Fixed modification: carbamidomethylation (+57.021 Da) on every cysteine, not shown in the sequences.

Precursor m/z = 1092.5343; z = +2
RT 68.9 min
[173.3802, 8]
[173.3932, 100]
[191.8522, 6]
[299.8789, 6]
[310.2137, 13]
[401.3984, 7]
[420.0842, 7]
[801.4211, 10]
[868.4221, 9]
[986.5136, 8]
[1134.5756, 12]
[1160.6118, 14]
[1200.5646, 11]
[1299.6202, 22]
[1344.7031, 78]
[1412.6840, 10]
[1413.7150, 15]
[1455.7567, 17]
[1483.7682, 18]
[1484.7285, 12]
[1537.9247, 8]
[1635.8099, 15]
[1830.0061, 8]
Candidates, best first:
1. EGNWTLAIVSDFVDVEAYR: 0.60
Neutral mass: 2183.054 Da
Fragment ions:
- b8-NH3, 868.42
- y10, 1200.56
- y11, 1299.62
- y12, 1412.68
- y13, 1483.77

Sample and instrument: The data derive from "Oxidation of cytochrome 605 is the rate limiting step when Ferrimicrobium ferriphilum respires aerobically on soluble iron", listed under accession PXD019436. This one is from Ferrimicrobium acidiphilum DSM 19497. Experimental condition: run type: fraction series; strain: DSM 19497; material: cells; fraction: basic reverse phase fraction 01. The sample was digested using trypsin. Spectra from Orbitrap Fusion, fragmentation method HCD.